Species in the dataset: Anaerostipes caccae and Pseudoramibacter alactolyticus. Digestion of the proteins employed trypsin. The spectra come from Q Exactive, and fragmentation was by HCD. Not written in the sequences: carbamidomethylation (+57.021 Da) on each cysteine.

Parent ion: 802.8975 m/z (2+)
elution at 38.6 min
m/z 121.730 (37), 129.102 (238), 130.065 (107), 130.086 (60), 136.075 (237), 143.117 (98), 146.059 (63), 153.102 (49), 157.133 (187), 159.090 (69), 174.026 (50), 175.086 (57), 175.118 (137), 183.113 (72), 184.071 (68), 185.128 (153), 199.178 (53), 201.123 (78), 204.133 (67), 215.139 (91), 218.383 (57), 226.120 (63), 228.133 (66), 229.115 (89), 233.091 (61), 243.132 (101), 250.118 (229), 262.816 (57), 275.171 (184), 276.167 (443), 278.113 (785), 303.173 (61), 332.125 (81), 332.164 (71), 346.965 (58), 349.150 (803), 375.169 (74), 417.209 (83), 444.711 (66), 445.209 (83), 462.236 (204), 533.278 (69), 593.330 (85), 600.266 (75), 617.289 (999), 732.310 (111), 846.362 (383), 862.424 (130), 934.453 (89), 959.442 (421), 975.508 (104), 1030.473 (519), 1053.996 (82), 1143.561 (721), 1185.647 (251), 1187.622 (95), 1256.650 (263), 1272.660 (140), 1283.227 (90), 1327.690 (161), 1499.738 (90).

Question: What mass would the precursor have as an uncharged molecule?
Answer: 1603.780 Da, from (m/z − 1.00728) × 2.

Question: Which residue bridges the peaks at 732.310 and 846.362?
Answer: Between the peaks lies a gap of 114.052, matching asparagine (N), for which the residue mass is 114.043.

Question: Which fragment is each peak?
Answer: 136.075 imm. Y, 157.133 internal AI-CO, 175.118 y1+, 185.128 internal AI, 228.133 internal LN, 250.118 a2+, 276.167 y2+, 278.113 b2+, 332.125 b3-NH3+, 349.150 b3+, 445.209 b4-NH3+, 462.236 b4+, 600.266 y5-NH3+, 617.289 y5+, 732.310 y6+, 846.362 y7+, 959.442 y8+, 1030.473 y9+, 1143.561 y10+, 1256.650 y11+, 1327.690 y12+

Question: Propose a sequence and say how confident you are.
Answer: NYAILALNDPEDTR
Estimated confidence: 99%

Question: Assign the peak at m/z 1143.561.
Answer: Ion: y10+. m/z: 1143.561. Corresponds to the last 10 residues (LALNDPEDTR), charge 1+.

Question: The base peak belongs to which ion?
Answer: m/z 617.289 is due to y5+, that is, the last 5 residues (PEDTR), charge 1+.

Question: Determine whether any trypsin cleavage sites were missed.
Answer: No, none.